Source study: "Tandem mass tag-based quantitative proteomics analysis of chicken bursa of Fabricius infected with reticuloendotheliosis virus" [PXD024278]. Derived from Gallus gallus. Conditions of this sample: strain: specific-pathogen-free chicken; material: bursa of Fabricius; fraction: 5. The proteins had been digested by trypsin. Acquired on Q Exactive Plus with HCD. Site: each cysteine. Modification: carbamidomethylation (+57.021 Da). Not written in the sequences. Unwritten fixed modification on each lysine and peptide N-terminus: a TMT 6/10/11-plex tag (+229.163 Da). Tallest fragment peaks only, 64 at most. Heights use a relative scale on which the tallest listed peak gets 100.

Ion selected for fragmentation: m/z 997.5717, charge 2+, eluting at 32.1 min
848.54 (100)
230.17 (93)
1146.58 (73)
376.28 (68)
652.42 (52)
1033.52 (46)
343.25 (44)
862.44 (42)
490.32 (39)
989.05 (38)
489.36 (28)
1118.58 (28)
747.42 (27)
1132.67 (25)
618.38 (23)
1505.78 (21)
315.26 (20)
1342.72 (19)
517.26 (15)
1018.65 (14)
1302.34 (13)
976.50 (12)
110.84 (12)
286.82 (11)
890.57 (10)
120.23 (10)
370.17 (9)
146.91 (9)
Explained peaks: 376.28 y1+, 489.36 y2+, 652.42 y3+, 848.54 y5+, 1018.65 y7+, 1132.67 y8+, 343.25 b1+, 490.32 b2+, 618.38 b3+, 747.42 b4+, 862.44 b5+, 976.50 b6+, 1033.52 b7+, 1146.58 b8+, 1342.72 b10+, 1505.78 b11+, 315.26 a1+, 989.05 p-NH3++, 230.17 whole tag
Top hit: LFQEDNGLPVYLK
Est. probability: 99%
Molecular formula: C88[13C]8H150N18[15N]2O25 | Calculated monoisotopic mass: 1993.1290 Da | Share of listed intensity explained: 87% | Bond coverage: 11 of 12 | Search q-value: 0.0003 | Protein: Cytochrome c oxidase subunit 7A2, mitochondrial (COX7A2, A0A8V0XIK8) | Protein positions: 38-50 | Residues whose order the peaks leave open: P9-V10